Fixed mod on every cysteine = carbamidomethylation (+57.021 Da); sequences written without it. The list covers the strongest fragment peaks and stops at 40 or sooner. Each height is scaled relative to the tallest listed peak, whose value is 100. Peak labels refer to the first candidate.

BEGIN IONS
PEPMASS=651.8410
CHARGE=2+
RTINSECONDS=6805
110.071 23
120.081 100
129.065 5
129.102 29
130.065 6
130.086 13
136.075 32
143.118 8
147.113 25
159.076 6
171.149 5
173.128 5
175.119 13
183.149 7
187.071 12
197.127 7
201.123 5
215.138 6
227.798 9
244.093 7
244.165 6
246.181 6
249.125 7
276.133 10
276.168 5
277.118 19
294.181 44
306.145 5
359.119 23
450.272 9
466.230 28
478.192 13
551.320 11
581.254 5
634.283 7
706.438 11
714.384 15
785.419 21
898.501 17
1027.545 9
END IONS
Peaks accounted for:
y1 +K	147.113
y2 +V	246.181
y4 +GF	450.272
y5 +T	551.320
y6 +Y	714.384
y7 +A	785.419
y8 +L	898.501
y9 +E	1027.545
b2 +GA	129.065
b3 +F	276.133
y1-18	129.102
y1-17	130.086
internal TG	159.076
internal FE-28	249.125
internal FE	277.118
internal TGF	306.145
Imm-F	120.081
Imm-Y	136.075
Proposed sequence: GAFELAYTGFVK - 99%
Modified residues: none; Molecular formula: C63H91N13O17; Theoretical neutral mass: 1301.6656 Da; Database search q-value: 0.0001; Protein's organism: Mus musculus; Residues the ladder does not order: G1-A2, G9-F10

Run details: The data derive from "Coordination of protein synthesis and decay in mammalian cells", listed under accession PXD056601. Derived from Mus musculus. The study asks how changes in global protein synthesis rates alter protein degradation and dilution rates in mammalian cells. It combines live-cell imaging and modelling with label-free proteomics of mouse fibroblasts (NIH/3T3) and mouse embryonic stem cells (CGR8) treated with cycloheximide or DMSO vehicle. Digestion: trypsin. The spectra come from Orbitrap Exploris 480, and fragmentation was by HCD.